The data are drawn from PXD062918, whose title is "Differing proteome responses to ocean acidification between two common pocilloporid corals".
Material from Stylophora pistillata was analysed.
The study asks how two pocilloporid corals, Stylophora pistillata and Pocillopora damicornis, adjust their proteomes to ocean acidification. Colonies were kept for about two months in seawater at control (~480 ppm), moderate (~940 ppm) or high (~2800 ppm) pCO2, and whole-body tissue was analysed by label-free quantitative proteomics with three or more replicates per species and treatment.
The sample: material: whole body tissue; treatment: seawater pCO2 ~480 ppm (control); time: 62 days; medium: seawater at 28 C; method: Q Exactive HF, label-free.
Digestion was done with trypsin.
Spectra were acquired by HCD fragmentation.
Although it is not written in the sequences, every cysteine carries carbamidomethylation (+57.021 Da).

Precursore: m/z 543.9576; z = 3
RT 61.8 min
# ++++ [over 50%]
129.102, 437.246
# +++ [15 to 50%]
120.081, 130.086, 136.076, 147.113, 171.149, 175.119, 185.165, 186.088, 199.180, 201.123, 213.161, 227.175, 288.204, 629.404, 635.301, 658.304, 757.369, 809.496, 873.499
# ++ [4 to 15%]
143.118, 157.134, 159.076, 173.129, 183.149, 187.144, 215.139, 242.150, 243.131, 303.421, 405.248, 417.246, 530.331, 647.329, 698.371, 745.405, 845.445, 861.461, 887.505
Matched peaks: y1 = 147.113; y4 = 417.246; y5 = 530.331; y6 = 629.404; y8 = 873.499; y8^2+ = 437.246; b6 = 658.304; b7 = 757.369; y1-H2O = 129.102; y1-NH3 = 130.086; y8-CH4SO^2+ = 405.248
Assignment: VKDADEVPM[Oxidation]VLVGNK (confidence 90%)
PTMs: oxidation on M9
Elemental formula: C70H120N18O24S
Monoisotopic mass: 1628.8444 Da
From protein: small monomeric GTPase (H-RAS, A0A2B4SWT8)
Residues: 103-117
Organism: Stylophora pistillata
Order not shown by the fragments: V1-E6, P8-M9, V12-N14